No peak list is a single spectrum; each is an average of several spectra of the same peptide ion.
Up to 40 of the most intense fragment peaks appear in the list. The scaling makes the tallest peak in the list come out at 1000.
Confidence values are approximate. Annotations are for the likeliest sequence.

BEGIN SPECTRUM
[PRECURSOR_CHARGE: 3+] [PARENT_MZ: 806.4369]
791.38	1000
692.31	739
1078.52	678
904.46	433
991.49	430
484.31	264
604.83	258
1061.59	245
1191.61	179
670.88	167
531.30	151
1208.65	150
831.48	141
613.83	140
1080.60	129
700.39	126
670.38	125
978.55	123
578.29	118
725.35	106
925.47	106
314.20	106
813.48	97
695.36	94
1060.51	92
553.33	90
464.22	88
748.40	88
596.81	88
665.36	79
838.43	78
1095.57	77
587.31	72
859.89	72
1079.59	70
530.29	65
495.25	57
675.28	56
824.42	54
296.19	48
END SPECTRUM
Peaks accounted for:
296.19  b3-H2O
314.20  b3
464.22  y4
484.31  b5
495.25  int. SFLF
553.33  b6-H2O
587.31  y11-H2O^2+
675.28  y6-NH3
692.31  y6
700.39  b7-H2O
791.38  y7
813.48  b8-H2O
831.48  b8
904.46  y8
978.55  b9
991.49  y9
1060.51  y10-H2O
1061.59  b10-H2O
1078.52  y10
1079.59  b10
1191.61  y11
1208.65  b11-H2O
Peptide candidates:
* ISLAVSFLFTFLSSLVNNESTK	99%
Modified residues: none; Matched intensity: 73%; Backbone bonds with an ion: 12 of 21; Stretches of unproven order: I1-L3, A4-V5, S6-L8, E19-K22

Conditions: The sample was sourced from Zea mays. The technique used to fragment the peptides was CID.